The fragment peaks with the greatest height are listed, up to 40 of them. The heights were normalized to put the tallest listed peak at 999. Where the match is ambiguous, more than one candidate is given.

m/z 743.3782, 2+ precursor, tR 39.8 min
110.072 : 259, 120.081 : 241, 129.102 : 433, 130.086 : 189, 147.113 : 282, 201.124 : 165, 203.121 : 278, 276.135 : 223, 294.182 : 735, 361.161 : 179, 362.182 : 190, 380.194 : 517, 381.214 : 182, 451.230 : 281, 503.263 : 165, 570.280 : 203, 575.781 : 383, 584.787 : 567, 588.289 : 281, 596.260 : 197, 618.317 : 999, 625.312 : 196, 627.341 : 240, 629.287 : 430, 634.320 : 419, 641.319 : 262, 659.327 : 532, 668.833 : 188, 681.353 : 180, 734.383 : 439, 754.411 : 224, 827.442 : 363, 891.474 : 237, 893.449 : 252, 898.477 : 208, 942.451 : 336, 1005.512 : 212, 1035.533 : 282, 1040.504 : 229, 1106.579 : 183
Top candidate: ELHAHAPHFQVSL (confidence 0.90)
Modifications: none | Chemical formula: C68H100N20O18 | Share of listed intensity explained: 53% | Cleavages seen: 7 of 12 | Measured neutral mass: 1484.742 Da | Residues whose order the peaks leave open: E1-H3, P7-F9, S12-L13
Assigned peaks: 584.79 is b10^2+, 659.33 is b6, 380.19 is b3, 734.38 is precursor-H2O^2+, 634.32 is b11^2+, 575.78 is b10-H2O^2+, 827.44 is y7, 1035.53 is y9, 588.29 is b5, 451.23 is b4, 641.32 is b6-H2O, 110.07 is imm(H), 120.08 is imm(F), 1040.50 is b9, 276.14 is internal-FQ, 898.48 is y8, 570.28 is b5-H2O, 625.31 is b11-H2O^2+, 362.18 is b3-H2O, 668.83 is b12-H2O^2+, 1106.58 is y10, 201.12 is y2-H2O

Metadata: Organism of origin: Homo sapiens. How were the ions fragmented? By HCD.